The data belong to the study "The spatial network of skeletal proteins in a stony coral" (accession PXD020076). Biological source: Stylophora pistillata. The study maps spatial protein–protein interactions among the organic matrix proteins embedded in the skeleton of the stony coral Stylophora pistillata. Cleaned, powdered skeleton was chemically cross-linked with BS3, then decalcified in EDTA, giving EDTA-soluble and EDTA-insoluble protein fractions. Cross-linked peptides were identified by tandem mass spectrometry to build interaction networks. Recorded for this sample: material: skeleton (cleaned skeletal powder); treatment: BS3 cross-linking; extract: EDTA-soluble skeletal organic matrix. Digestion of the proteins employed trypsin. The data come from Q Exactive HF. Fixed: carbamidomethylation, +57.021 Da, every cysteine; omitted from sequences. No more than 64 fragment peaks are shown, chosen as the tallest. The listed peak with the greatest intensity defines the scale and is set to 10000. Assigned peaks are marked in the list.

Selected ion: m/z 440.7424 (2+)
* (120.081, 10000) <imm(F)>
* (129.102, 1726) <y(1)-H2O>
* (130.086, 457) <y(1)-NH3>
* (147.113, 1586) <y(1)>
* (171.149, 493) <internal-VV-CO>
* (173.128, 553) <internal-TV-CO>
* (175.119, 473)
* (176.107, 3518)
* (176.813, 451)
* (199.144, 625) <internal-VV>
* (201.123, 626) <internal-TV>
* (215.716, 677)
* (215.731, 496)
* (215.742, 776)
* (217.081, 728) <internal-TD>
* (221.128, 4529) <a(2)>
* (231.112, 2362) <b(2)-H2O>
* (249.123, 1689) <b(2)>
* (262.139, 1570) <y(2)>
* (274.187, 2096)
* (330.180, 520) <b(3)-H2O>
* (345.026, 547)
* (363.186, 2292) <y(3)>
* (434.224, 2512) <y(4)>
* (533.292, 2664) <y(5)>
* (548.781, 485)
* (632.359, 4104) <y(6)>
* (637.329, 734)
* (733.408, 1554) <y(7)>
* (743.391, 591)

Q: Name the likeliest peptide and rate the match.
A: FTVVATDK, probability 99%